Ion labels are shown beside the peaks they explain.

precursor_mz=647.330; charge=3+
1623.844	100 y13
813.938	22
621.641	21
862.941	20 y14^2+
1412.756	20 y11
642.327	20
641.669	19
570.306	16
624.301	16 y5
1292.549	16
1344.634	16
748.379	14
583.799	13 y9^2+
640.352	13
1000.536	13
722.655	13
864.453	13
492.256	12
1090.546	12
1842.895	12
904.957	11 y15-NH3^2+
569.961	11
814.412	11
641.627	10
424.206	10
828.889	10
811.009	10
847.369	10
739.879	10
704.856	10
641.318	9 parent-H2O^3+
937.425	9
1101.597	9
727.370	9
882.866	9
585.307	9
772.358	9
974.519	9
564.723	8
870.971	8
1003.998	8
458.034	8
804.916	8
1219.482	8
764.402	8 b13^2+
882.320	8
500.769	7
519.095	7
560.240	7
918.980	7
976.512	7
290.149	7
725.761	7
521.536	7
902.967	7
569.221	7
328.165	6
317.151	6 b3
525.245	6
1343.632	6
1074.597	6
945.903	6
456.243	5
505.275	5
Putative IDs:
  NTTPNFVRC(+57.02)IIPNHEK | high
Monoisotopic mass: 1938.9734 Da | Backbone bonds with an ion: 6 of 15 | From protein: Myosin-11 (Myh11, Q69ZX3) | Position in protein: 682-697 | Measured neutral mass: 1938.968 Da

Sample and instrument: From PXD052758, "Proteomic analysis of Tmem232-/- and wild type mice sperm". The sample was sourced from Mus musculus. Sample conditions: material: sperm from caudal epididymis; time: 8 weeks old; multiplexed genotypes: Tmem232 knockout and wild type. Digestion was done with trypsin. Instrument of acquisition: timsTOF Pro. Fragments with a clear isotope pattern were recalculated as singly charged ions.